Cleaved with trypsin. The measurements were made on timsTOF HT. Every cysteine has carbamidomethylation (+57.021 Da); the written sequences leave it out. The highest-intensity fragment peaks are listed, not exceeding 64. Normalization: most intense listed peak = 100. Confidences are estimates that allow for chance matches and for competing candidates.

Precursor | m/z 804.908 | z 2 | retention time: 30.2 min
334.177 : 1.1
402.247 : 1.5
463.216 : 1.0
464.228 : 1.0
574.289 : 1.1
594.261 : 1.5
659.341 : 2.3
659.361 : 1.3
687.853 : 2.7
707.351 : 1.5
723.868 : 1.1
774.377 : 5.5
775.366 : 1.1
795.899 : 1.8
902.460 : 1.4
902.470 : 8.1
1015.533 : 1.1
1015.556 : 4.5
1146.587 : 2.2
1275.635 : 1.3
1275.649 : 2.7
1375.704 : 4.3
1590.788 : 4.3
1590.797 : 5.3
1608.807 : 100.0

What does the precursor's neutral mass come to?
The m/z less the proton mass (1.00728), all multiplied by 2, is 1607.801 Da.

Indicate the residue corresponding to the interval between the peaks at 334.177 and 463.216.
The spacing comes out at 129.039. That corresponds to glutamate (E), residue mass 129.043.

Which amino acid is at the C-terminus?
R, that is, arginine.

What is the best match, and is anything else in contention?
YAVEMLKDQEQVR
Confidence: 0.99

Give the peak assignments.
1608.807 [precursor], 902.470 [y7], 774.377 [y6], 1015.556 [y8], 687.853 [y11(2+)], 659.341 [y5], 1146.587 [y9], 795.899 [precursor-H2O(2+)], 707.351 [b6], 594.261 [b5], 402.247 [y3], 1275.635 [y10], 334.177 [b3], 463.216 [b4]